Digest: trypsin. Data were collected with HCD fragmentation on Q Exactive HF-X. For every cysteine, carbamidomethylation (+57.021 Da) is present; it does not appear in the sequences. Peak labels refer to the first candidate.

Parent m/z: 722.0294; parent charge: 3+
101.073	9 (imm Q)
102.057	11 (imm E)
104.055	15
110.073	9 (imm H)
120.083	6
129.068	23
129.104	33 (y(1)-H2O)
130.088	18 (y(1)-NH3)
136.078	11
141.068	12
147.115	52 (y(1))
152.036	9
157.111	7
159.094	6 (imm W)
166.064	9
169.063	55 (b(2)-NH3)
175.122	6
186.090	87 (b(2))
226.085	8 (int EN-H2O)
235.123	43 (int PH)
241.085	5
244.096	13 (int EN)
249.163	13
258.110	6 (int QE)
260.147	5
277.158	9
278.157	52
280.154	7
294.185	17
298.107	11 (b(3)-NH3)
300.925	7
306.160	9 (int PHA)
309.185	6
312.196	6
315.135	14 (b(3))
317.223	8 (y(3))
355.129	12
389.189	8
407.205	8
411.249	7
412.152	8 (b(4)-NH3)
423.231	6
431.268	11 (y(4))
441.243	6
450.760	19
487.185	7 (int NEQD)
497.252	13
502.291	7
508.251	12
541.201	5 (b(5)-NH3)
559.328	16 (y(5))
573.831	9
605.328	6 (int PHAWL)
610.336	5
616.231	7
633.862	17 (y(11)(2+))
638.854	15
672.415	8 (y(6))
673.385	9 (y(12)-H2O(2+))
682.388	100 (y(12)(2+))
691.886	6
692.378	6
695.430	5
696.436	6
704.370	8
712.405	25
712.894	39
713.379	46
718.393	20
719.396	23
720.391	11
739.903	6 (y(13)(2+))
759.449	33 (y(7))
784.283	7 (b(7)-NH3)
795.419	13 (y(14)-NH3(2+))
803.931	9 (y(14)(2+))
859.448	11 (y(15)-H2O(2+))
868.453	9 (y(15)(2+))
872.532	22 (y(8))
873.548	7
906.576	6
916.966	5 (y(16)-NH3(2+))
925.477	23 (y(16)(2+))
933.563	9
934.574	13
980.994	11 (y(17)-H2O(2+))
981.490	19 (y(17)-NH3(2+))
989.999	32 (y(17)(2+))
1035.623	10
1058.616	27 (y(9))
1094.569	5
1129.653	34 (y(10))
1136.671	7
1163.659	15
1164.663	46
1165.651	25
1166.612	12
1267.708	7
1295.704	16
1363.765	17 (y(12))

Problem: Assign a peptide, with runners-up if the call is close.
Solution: GQENEQDPHAWLSIQNGIK - 99%

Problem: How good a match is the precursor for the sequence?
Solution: Since the calculated m/z is 722.0188, the error works out to +14.7 ppm.

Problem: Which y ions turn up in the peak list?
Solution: y1, y3, y4, y5, y6, y7, y8, y9, y10, y11, y12, y13, y14, y15, y16 and y17.

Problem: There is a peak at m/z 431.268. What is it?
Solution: That peak, m/z 431.268, is y(4): the last 4 residues (NGIK), charge 1+.

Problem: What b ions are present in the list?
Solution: b2 and b3.